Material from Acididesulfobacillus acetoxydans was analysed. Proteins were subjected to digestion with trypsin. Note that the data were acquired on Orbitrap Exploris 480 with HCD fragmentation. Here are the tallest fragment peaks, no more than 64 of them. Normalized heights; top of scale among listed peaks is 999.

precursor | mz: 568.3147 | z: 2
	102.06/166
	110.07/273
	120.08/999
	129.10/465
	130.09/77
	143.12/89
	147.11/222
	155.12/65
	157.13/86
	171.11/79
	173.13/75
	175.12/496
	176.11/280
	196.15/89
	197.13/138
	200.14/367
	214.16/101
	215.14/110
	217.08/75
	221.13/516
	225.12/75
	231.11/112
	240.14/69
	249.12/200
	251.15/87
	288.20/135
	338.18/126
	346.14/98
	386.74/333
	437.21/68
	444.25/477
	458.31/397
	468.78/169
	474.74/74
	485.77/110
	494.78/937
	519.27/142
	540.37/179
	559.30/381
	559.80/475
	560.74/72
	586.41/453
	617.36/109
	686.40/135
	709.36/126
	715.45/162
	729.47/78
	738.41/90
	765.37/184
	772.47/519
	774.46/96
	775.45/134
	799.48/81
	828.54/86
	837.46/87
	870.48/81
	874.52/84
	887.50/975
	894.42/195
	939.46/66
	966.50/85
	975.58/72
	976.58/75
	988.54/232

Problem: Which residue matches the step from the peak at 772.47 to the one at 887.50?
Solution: The step is 115.03; aspartate (D) has residue mass 115.03 and matches it.

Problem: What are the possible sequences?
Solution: FTDGEKAVLR [99%]

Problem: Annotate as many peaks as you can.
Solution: {"102.06": "imm(E)", "120.08": "imm(F)", "143.12": "int(AV-CO)", "171.11": "int(AV)", "175.12": "y1", "200.14": "int(KA)", "217.08": "int(TD)", "221.13": "a2", "231.11": "b2-H2O", "249.12": "b2", "288.20": "y2", "346.14": "b3-H2O", "386.74": "y7++", "444.25": "y8++", "458.31": "y4", "485.77": "y9-H2O++", "494.78": "y9++", "559.80": "prec-NH3++", "586.41": "y5", "715.45": "y6", "772.47": "y7", "887.50": "y8", "988.54": "y9"}

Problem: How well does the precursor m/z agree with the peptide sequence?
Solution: +10.1 ppm, based on a calculated m/z of 568.3089.

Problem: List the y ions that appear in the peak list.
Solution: y1, y2, y4, y5, y6, y7, y8 and y9.

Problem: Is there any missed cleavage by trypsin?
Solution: 1 in total, after K6.